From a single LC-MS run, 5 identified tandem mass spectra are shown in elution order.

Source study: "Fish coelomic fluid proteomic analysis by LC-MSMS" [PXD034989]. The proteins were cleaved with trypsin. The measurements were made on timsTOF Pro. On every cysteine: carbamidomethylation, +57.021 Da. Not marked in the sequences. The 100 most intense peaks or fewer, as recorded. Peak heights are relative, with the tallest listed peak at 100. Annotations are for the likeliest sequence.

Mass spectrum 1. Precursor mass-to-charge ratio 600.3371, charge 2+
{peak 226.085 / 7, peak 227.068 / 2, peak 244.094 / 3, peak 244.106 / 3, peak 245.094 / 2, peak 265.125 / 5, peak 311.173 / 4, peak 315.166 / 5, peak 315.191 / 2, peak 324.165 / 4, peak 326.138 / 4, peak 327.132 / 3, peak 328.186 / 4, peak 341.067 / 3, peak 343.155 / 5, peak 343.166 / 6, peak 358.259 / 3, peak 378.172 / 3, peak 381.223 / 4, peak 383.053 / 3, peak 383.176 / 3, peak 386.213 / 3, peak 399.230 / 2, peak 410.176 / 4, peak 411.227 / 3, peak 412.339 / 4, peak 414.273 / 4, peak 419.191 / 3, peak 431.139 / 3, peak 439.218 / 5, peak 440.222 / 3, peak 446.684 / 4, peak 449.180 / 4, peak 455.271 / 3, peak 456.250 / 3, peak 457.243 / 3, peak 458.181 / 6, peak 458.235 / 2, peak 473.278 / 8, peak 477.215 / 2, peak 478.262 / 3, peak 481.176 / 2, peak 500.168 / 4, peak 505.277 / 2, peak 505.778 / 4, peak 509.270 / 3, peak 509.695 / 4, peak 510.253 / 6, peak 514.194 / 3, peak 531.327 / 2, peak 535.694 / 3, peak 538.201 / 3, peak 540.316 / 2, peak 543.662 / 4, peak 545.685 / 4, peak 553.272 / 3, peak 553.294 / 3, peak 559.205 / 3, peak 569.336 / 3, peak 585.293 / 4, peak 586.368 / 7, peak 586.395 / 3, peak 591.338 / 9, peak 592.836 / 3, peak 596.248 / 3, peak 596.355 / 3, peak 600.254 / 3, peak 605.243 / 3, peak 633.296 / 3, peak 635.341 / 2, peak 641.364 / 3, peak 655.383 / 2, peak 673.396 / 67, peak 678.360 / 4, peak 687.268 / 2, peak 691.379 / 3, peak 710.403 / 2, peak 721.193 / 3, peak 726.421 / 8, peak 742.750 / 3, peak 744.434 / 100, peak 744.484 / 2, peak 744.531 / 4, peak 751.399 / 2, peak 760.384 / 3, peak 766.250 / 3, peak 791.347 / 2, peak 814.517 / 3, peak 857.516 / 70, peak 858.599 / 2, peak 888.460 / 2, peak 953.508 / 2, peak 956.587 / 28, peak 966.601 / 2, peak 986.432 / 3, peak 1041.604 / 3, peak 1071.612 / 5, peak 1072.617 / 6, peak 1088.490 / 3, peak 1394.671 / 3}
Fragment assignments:
mz,ion
473.278,y4+
586.368,y5+
673.396,y6+
744.434,y7+
857.516,y8+
956.587,y9+
1071.612,y10+
244.094,b2+
343.166,b3+
456.250,b4+
399.230,y3-NH3+
455.271,y4-H2O+
569.336,y5-NH3+
655.383,y6-H2O+
726.421,y7-H2O+
226.085,b2-H2O+
227.068,b2-NH3+
326.138,b3-NH3+
439.218,b4-NH3+
509.270,b5-H2O+
510.253,b5-NH3+
315.166,a3+
591.338,precursor-H2O++
328.186,internal DVL
440.222,b4-NH3+ isotope
1072.617,y10+ isotope
Peptide matches:
1) QDVLASLGQLR - 0.99
Modified residues: none
Bonds covered: 7 of 10

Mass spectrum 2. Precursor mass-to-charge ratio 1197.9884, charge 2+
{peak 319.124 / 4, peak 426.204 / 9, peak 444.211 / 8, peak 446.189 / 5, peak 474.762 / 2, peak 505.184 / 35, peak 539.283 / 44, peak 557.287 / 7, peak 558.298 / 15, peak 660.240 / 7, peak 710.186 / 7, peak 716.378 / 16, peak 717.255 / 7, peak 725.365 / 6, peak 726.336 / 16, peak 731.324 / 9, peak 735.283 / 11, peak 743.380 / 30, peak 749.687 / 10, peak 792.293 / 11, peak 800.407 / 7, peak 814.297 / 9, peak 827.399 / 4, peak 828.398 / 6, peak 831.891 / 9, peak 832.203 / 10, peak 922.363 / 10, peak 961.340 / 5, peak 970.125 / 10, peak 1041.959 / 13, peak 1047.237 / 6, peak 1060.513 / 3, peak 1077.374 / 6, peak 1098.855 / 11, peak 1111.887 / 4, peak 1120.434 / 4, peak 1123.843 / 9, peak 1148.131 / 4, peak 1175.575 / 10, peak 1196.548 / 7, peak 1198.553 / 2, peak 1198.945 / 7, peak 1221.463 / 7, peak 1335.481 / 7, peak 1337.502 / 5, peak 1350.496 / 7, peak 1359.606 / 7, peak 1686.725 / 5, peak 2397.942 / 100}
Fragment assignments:
mz,ion
319.124,y3+
505.184,y5+
735.283,y7+
792.293,y8+
1221.463,y12+
1335.481,y13+
444.211,b4+
557.287,b5+
743.380,b6+
1060.513,b9+
1359.606,b12+
717.255,y7-H2O+
426.204,b4-H2O+
539.283,b5-H2O+
725.365,b6-H2O+
726.336,b6-NH3+
827.399,b7-NH3+
Peptide matches:
1) DNLTLWTSENQGDEGETGEGEN - 0.90
Modified residues: none
Bonds covered: 10 of 21

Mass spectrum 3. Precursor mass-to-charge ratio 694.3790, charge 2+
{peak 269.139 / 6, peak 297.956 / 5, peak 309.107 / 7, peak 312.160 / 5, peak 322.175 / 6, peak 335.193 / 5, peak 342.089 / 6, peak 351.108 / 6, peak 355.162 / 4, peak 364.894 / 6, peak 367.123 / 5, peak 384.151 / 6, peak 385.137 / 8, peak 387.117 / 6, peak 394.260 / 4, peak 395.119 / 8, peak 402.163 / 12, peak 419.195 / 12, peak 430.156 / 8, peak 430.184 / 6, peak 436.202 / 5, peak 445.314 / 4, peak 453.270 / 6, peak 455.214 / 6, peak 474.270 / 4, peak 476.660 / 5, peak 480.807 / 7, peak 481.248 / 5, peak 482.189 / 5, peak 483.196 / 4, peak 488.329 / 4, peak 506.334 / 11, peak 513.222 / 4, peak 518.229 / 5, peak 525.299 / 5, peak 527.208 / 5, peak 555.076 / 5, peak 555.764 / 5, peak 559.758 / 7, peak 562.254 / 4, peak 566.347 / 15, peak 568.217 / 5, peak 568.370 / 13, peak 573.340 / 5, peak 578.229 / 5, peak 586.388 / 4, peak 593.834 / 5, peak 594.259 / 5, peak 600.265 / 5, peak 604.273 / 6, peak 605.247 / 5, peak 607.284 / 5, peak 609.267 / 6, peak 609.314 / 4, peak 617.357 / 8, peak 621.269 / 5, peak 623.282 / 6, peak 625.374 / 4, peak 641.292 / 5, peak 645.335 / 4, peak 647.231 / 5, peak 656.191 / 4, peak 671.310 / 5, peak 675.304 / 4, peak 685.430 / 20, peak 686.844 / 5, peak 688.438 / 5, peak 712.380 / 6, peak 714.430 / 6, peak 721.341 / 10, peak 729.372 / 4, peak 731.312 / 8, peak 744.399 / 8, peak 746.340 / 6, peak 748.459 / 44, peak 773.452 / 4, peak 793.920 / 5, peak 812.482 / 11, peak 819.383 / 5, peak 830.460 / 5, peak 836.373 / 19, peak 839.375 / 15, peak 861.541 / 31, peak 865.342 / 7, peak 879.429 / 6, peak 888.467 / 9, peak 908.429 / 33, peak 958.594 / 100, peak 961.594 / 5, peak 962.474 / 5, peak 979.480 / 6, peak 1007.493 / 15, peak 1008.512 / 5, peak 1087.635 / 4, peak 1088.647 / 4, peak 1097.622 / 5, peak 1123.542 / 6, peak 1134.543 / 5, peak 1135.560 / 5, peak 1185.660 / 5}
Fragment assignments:
mz,ion
506.334,y4+
748.459,y6+
861.541,y7+
958.594,y8+
1087.635,y9+
430.156,b4+
527.208,b5+
402.163,a4+
453.270,internal EPII
1088.647,y9+ isotope
Peptide matches:
1) ADNEPIIELFVK - 0.90
Modified residues: none
Bonds covered: 5 of 11

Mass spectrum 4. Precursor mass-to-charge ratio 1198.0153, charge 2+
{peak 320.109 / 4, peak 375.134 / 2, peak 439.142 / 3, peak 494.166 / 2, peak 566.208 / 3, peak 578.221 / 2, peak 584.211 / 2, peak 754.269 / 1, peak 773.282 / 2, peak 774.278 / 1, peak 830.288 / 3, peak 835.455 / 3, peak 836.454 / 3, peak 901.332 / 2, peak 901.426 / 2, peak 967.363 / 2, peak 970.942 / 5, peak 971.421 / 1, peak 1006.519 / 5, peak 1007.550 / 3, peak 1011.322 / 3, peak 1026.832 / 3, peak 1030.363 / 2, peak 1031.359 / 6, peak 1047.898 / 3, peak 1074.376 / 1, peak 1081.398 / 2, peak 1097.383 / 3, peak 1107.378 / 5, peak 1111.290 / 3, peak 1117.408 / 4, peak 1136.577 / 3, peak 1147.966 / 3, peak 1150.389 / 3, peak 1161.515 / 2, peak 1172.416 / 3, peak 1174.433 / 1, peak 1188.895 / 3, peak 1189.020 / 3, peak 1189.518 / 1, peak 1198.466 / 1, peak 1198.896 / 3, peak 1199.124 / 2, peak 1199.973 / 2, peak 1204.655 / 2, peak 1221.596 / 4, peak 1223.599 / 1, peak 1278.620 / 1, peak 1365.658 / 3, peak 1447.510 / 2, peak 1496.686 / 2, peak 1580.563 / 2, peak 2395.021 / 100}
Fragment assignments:
mz,ion
1221.596,y11+
1278.620,y12+
1365.658,y13+
970.942,y18++
584.211,b4+
901.332,b7+
1030.363,b8+
1117.408,b9+
1174.433,b10+
1447.510,b13+
566.208,b4-H2O+
754.269,b6-H2O+
1189.020,precursor-H2O++
2395.021,precursor+
1189.518,precursor-H2O++ isotope
Peptide matches:
1) FCFEGMEESGSEGLDDLVFAR - 0.90
Modified residues: only the fixed ones
Bonds covered: 7 of 20

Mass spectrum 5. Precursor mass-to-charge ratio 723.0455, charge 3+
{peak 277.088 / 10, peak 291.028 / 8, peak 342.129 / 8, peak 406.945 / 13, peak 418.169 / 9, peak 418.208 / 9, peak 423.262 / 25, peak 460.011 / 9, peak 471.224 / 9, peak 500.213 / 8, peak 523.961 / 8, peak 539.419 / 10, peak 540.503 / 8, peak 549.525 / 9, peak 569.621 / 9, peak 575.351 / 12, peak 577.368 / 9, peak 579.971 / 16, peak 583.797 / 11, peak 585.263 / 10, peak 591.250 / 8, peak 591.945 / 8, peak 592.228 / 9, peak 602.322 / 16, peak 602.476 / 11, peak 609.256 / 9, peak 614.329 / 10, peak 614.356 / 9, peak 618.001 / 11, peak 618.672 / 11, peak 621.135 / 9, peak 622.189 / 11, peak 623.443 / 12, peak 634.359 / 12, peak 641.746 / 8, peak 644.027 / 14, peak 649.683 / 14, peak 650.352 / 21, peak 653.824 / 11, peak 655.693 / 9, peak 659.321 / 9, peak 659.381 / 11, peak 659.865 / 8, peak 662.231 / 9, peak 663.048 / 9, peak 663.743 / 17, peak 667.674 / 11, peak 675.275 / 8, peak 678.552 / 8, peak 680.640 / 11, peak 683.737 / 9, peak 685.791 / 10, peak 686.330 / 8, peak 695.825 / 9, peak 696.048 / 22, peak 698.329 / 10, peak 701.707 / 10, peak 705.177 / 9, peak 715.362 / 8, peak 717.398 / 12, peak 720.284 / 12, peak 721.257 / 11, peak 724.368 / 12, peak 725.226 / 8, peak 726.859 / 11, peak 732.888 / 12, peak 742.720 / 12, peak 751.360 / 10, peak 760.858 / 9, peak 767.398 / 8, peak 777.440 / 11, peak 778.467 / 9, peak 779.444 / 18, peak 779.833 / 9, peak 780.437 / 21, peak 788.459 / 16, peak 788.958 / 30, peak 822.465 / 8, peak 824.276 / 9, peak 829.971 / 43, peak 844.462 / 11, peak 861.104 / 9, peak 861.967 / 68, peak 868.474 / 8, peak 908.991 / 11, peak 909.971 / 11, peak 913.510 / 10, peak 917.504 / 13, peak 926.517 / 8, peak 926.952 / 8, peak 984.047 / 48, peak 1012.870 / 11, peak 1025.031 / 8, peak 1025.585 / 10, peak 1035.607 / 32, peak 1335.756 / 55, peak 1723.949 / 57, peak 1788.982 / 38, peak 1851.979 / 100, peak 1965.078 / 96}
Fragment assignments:
mz,ion
423.262,y3+
778.467,y6+
1035.607,y8+
788.459,y13++
861.967,y14++
1851.979,y15+
618.001,y15+++
1965.078,y16+
655.693,y16+++
592.228,b5+
720.284,b6+
659.381,y11-NH3++
779.444,y13-H2O++
829.971,y14-CH4SO++
917.504,y15-H2O++
686.330,b12-H2O++
701.707,precursor-CH4SO+++
788.958,y13++ isotope
Peptide matches:
1) SDLEM(ox)QIEGLKEELIYLK - 0.85
Modified residues: oxidation on M5
Bonds covered: 8 of 17